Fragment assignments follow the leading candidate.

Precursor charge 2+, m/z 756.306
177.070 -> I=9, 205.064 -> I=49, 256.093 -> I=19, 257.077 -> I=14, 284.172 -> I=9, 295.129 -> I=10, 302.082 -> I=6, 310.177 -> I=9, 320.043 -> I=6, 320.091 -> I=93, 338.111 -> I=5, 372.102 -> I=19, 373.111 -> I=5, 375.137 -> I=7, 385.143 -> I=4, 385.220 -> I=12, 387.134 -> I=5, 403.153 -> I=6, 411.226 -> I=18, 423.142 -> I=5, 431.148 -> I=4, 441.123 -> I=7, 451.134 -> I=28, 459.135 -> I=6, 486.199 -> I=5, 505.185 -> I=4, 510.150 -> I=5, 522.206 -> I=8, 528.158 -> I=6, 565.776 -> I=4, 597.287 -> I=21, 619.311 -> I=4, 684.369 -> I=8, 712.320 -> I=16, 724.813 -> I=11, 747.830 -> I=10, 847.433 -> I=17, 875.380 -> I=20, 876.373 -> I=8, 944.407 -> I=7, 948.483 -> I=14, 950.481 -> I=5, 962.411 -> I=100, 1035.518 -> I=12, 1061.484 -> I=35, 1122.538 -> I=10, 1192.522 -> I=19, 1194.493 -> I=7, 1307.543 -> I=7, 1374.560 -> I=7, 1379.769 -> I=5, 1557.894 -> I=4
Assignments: 177.070 -> a2, 205.064 -> b2, 256.093 -> b3-64, 302.082 -> b3-18, 310.177 -> y2, 320.091 -> b3, 387.134 -> b4-64, 411.226 -> y3, 451.134 -> b4, 486.199 -> b5-64, 597.287 -> y5, 712.320 -> y6, 875.380 -> y7, 944.407 -> y8-18, 962.411 -> y8, 1061.484 -> y9, 1192.522 -> y10, 1307.543 -> y11
Proposed sequence: M(ox)GDMVSYN(deam)GETYK (confidence 99%)
PTMs: oxidation on M1 and deamidation on N8
Chemical formula: C63H94N14O25S2
Calculated mass: 1510.5956 Da
Intensity explained: 64%
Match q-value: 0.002
Protein match: Chitin-binding type-3 domain-containing protein (RvY_12482-1, A0A1D1VQ39)
Location: 191-203
Protein's organism: Ramazzottius varieornatus
Precursor neutral mass: 1510.597 Da
Residues whose order the peaks leave open: M1-G2, G9-E10, Y12-K13

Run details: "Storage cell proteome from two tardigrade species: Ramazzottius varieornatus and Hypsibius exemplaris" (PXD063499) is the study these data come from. Organisms in this study: Ramazzottius varieornatus and Hypsibius exemplaris. Sample conditions: material: storage cells; treatment: starved 48 h. Digested with trypsin. How were the spectra acquired? On Orbitrap Exploris 480, using HCD.